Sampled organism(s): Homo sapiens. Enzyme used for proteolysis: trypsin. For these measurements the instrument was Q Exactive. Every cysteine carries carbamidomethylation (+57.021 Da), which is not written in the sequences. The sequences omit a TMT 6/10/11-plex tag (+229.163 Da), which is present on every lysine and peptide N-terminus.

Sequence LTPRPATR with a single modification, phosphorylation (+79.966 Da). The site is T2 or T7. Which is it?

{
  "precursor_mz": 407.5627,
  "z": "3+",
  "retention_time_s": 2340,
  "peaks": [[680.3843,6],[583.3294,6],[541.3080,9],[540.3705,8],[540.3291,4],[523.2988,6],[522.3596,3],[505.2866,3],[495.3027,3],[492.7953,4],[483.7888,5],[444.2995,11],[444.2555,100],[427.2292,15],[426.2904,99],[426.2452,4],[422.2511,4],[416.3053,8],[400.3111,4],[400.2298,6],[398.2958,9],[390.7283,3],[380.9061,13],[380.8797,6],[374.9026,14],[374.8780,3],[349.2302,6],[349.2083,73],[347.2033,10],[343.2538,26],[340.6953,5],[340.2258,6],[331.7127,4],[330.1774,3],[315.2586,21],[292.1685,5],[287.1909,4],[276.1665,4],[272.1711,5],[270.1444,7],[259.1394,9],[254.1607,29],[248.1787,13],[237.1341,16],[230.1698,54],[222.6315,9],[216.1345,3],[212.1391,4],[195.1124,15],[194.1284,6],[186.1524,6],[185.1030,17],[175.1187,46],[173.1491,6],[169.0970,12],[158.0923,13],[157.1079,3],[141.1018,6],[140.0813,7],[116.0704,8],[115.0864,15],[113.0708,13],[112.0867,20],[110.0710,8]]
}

The answer is T2, corresponding to LT[+79.9663]PRPATR. y3 at 347.2033, y6^2 at 349.2083 and y4 at 444.2555: consistent with T2, not with T7.

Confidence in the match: high
Fragment matches:
175.1187,y1
276.1665,y2
347.2033,y3
444.2555,y4
222.6315,y4^2
349.2083,y6^2
343.2538,b1
157.1079,y1-H2O
158.0923,y1-NH3
259.1394,y2-NH3
330.1774,y3-NH3
426.2452,y4-H2O
427.2292,y4-NH3
583.3294,y5-NH3
292.1685,y5-NH3^2
680.3843,y6-NH3
340.6953,y6-NH3^2
390.7283,y7-H3PO4^2
426.2904,b2-H3PO4
340.2258,b4-H3PO4^2
315.2586,a1
374.9026,precursor-H3PO4^3
141.1018,int(PA-CO)
169.0970,int(PA)
254.1607,int(PR)
270.1444,int(PAT)
422.2511,int(PRPA)
523.2988,int(PRPAT)
112.0867,Imm-R-NH3
230.1698,whole tag